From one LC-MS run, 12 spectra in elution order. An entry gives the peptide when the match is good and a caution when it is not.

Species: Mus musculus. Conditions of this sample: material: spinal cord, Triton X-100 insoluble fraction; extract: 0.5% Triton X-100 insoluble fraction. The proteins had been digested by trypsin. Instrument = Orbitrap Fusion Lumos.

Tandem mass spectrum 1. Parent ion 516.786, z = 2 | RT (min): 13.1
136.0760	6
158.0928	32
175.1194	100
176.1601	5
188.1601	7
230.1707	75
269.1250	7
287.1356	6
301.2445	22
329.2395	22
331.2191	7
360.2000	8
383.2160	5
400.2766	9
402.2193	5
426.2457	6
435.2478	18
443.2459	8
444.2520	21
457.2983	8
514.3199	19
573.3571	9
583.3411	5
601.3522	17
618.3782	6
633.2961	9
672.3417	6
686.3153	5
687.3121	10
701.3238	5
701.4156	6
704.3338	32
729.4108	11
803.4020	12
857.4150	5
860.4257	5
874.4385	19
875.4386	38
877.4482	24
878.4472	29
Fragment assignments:
mz,ion
175.1194,y1 +R
633.2961,y6
704.3338,y7 +A
329.2395,b1 +[+229.1629]-V
400.2766,b2 +A
457.2983,b3 +G
514.3199,b4 +G
601.3522,b5 +S
729.4108,b6 +Q
158.0928,y1-NH3
287.1356,y2-NH3
687.3121,y7-NH3
583.3411,b5-H2O
301.2445,a1
573.3571,a5
701.4156,a6
230.1707,whole tag
Rank 1: [+229.1629]-VAGGSQER, probability 99%

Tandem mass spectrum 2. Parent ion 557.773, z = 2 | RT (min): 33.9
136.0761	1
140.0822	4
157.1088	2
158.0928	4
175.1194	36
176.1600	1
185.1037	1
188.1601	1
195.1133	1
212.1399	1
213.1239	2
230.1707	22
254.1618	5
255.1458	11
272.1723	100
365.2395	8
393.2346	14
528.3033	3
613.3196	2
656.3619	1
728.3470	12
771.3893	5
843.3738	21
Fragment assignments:
mz,ion
175.1194,y1 +R
272.1723,y2 +P
393.2346,b1 +[+229.1629]-Y
613.3196,b3 +YG
728.3470,b4 +D
843.3738,b5 +D
157.1088,y1-H2O
158.0928,y1-NH3
254.1618,y2-H2O
255.1458,y2-NH3
365.2395,a1
528.3033,a2
136.0761,Y immonium
230.1707,whole tag
Rank 1: [+229.1629]-YYGDDPR, probability 99%

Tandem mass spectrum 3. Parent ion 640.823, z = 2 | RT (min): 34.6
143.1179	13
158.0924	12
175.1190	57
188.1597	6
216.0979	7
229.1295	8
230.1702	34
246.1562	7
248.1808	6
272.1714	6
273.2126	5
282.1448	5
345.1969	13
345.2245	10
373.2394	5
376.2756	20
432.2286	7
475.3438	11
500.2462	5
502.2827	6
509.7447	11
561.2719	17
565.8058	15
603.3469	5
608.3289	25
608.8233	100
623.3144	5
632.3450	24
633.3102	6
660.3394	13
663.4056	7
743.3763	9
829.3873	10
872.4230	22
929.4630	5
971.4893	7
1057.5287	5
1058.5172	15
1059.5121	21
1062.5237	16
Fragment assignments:
mz,ion
175.1190,y1 +R
246.1562,y2 +A
345.2245,y3 +V
345.1969,b1 +[+229.1629]-D
432.2286,b2 +S
561.2719,b3 +E
660.3394,b4 +V
158.0924,y1-NH3
229.1295,y2-NH3
743.3763,b5-CH4SO
872.4230,b6-CH4SO
971.4893,b7-CH4SO
632.3450,a4
608.8233,precursor-CH4SO²⁺
230.1702,whole tag
Rank 1: [+229.1629]-DSEVM[+15.9949]EVAR, probability 99%

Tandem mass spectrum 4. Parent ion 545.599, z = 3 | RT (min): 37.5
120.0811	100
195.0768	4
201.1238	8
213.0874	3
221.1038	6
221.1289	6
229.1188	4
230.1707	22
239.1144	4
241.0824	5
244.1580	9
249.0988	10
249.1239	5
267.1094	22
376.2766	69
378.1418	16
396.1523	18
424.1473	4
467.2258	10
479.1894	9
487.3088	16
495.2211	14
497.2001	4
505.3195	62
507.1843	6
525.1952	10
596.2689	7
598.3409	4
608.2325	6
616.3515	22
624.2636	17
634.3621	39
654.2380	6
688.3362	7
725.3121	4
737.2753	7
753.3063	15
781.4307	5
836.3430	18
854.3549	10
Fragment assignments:
mz,ion
688.3362,b4
230.1707,whole tag
Rank 1: [+229.1629]-DEVDAAESTPTDR, probability 60%; else none of these, probability 40%

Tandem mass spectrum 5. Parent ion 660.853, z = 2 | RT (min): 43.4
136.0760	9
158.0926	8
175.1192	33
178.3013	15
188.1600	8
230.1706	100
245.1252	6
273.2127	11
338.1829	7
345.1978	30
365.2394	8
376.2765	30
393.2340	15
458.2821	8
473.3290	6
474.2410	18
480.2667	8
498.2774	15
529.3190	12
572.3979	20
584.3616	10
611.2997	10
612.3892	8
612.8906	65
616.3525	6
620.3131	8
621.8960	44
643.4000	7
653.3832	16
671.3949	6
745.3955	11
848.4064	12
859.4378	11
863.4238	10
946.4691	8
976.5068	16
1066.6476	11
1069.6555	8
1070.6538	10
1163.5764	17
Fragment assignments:
mz,ion
175.1192,y1 +R
863.4238,y8
976.5068,y9 +I
345.1978,b1 +[+229.1629]-D
458.2821,b2 +I
529.3190,b3 +A
616.3525,b4 +S
745.3955,b5 +E
859.4378,b6 +N
946.4691,b7 +S
158.0926,y1-NH3
245.1252,y2-NH3
230.1706,whole tag
Rank 1: [+229.1629]-DIASENSISR, probability 99%

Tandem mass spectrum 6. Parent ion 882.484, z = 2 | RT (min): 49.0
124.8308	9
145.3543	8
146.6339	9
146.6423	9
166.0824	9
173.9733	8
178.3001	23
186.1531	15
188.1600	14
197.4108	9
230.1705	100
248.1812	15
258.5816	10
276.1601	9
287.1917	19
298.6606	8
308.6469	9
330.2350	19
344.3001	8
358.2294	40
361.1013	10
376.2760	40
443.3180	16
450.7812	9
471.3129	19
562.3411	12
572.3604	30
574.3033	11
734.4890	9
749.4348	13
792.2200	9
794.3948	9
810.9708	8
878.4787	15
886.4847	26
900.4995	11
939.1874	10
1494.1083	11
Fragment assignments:
mz,ion
376.2760,y1 +K[+229.1629]
749.4348,y5
878.4787,y6 +E
287.1917,b1 +[+229.1629]-G
358.2294,b2 +A
471.3129,b3 +L
572.3604,b4 +T
886.4847,b7 +AQD
330.2350,a2
443.3180,a3
230.1705,whole tag
Rank 1: [+229.1629]-GALTAQDESSQAK[+229.1629], probability 99%

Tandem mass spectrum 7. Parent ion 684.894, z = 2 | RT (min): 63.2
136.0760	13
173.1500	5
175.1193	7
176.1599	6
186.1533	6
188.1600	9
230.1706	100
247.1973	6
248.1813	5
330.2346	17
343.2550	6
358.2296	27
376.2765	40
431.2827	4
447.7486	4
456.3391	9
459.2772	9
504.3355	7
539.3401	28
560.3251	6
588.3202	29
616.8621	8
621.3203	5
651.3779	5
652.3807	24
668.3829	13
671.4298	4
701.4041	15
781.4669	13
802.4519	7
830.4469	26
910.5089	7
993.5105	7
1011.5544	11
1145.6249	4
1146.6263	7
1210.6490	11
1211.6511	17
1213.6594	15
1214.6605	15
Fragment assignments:
mz,ion
376.2765,y1 +K[+229.1629]
539.3401,y2 +Y
668.3829,y3 +E
781.4669,y4 +L
910.5089,y5 +E
1011.5544,y6 +T
358.2296,b1 +[+229.1629]-Q
459.2772,b2 +T
588.3202,b3 +E
701.4041,b4 +L
830.4469,b5 +E
993.5105,b6 +Y
330.2346,a1
431.2827,a2
560.3251,a3
802.4519,a5
136.0760,Y immonium
230.1706,whole tag
Rank 1: [+229.1629]-QTELEYK[+229.1629], probability 99%

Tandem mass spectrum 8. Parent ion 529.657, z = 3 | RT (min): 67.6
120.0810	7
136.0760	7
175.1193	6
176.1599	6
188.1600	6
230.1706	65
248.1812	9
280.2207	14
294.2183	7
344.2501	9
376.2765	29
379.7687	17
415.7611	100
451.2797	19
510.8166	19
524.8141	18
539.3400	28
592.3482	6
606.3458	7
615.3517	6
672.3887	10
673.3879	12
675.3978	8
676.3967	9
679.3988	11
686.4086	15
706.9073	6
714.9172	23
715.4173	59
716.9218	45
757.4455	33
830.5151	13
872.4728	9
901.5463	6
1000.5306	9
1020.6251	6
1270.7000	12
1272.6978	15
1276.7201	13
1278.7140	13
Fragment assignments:
mz,ion
376.2765,y1 +K[+229.1629]
539.3400,y2 +Y
686.4086,y3 +F
757.4455,y4 +A
872.4728,y5 +D
1000.5306,y6 +Q
294.2183,b1²⁺ +[+229.1629]-K[+229.1629]
830.5151,b3 +QD
415.7611,b3²⁺
901.5463,b4 +A
451.2797,b4²⁺
524.8141,b5²⁺ +F
606.3458,b6²⁺ +Y
120.0810,F immonium
136.0760,Y immonium
230.1706,whole tag
Rank 1: [+229.1629]-K[+229.1629]QDAFYK[+229.1629], probability 99%

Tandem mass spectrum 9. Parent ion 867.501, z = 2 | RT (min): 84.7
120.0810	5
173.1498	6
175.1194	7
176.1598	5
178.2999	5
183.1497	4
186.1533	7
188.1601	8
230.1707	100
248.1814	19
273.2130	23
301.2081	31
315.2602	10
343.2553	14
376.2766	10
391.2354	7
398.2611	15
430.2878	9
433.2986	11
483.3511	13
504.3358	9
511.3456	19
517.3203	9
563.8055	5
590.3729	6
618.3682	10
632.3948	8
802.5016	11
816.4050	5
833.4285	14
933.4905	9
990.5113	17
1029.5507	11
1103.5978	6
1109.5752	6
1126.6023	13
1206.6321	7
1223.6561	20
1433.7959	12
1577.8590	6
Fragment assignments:
mz,ion
175.1194,y1 +R
833.4285,y7
1029.5507,y9 +PV
1126.6023,y10 +P
563.8055,y10²⁺
1223.6561,y11 +P
1433.7959,y13 +PL
301.2081,b1 +[+229.1629]-A
398.2611,b2 +P
511.3456,b3 +L
802.5016,b6 +PPP
816.4050,y7-NH3
1109.5752,y10-NH3
1206.6321,y11-NH3
273.2130,a1
483.3511,a3
391.2354,internal PPPV
120.0810,F immonium
230.1707,whole tag
Rank 1: [+229.1629]-APLPPPVPSQFQAR, probability 99%
Likely interfering peptide: [+229.1629]-LSSTWEGIQAGK[+229.1629] (2+), giving y1 376.2766, b2 430.2878, y2 433.2986, y3 504.3358, b3 517.3203, b4 618.3682, y4 632.3948, b6 933.4905, b7 990.5113, b8 1103.5978

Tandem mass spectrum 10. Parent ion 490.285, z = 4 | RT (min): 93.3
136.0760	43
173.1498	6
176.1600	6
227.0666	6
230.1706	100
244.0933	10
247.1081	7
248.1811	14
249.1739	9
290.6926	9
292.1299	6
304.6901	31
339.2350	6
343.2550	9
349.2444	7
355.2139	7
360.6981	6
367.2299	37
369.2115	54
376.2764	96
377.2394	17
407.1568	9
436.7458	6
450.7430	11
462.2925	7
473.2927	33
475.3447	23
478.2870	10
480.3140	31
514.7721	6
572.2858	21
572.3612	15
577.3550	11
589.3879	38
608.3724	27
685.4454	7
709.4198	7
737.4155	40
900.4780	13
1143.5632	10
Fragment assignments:
mz,ion
376.2764,y1 +K[+229.1629]
475.3447,y2 +V
589.3879,y3 +N
367.2299,b1 +[+229.1629]-H
480.3140,b2 +L
608.3724,b3 +Q
304.6901,b3²⁺
737.4155,b4 +E
369.2115,b4²⁺
900.4780,b5 +Y
450.7430,b5²⁺
514.7721,b6²⁺ +Q
1143.5632,b7 +D
572.2858,b7²⁺
572.3612,y3-NH3
685.4454,y4-NH3
360.6981,b4-NH3²⁺
339.2350,a1
709.4198,a4
244.0933,internal QD
292.1299,internal YQ
407.1568,internal YQD
136.0760,Y immonium
230.1706,whole tag
Rank 1: [+229.1629]-HLQEYQDLLNVK[+229.1629], probability 99%

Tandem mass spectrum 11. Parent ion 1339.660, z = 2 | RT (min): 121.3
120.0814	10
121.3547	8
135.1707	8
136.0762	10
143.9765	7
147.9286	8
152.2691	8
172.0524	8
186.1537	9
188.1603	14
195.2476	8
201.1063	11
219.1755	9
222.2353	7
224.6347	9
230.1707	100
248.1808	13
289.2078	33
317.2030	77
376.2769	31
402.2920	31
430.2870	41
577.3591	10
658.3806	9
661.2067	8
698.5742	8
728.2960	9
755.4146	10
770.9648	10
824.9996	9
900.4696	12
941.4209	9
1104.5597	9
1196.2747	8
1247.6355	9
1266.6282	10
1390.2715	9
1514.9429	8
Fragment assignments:
mz,ion
376.2769,y1 +K[+229.1629]
755.4146,y4 +SYE
1266.6282,y9
317.2030,b1 +[+229.1629]-S
430.2870,b2 +L
658.3806,b4 +PM
289.2078,a1
402.2920,a2
120.0814,F immonium
136.0762,Y immonium
230.1707,whole tag
Rank 1: [+229.1629]-SLPMGC[+57.0215]YFNIYGFGSSYEK[+229.1629], probability 90%

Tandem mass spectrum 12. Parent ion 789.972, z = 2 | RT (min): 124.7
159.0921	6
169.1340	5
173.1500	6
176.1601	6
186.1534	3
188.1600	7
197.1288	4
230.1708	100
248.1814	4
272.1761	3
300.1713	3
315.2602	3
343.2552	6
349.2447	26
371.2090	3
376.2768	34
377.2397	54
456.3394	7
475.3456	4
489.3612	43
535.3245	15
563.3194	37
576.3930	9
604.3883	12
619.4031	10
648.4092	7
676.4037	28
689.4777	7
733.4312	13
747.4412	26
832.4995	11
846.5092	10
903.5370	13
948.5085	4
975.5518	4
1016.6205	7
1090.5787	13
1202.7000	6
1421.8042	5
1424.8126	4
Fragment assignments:
mz,ion
376.2768,y1 +K[+229.1629]
489.3612,y2 +L
604.3883,y3 +D
733.4312,y4 +E
832.4995,y5 +V
903.5370,y6 +A
1016.6205,y7 +L
1202.7000,y8 +W
377.2397,b1 +[+229.1629]-F
563.3194,b2 +W
676.4037,b3 +L
747.4412,b4 +A
846.5092,b5 +V
975.5518,b6 +E
1090.5787,b7 +D
349.2447,a1
535.3245,a2
648.4092,a3
272.1761,internal WL-CO
300.1713,internal WL
371.2090,internal WLA
159.0921,W immonium
230.1708,whole tag
Rank 1: [+229.1629]-FWLAVEDLK[+229.1629], probability 99%